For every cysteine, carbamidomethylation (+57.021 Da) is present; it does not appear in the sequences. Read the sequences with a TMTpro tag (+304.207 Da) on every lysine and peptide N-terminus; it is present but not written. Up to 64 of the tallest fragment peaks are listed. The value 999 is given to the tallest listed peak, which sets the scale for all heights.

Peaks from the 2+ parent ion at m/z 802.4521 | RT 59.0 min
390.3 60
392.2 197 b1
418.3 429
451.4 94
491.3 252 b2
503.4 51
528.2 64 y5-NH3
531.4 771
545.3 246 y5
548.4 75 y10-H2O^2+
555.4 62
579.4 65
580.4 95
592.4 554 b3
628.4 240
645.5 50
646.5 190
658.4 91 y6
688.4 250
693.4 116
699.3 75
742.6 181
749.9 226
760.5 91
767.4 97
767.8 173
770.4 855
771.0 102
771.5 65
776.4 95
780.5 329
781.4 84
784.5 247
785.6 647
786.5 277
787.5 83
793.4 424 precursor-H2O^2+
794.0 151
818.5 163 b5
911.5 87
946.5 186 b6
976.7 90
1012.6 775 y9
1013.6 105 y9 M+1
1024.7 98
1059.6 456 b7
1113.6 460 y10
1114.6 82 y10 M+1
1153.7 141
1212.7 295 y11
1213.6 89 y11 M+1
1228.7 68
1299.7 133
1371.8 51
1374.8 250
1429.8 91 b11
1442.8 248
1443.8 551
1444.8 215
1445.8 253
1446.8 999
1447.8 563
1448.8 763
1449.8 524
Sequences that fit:
#1 SVTPEQLPSVSR: 99%
Modifications: only the fixed ones; Molecular formula: C63[13C]7H119N17[15N]2O23; Monoisotopic mass: 1602.8902 Da; Matched intensity: 29%; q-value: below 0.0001; Residues whose order the peaks leave open: P4-E5, P8-S11

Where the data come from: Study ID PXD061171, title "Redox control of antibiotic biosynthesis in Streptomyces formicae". Taxonomy: Streptomyces formicae. Conditions of this sample: material: whole-cell biomass; medium: SFM agar; time: 5 days growth. Cleaved with trypsin. Run on Orbitrap Eclipse, fragmented with CID. Fragment masses are of low resolution, good to about 0.5 m/z.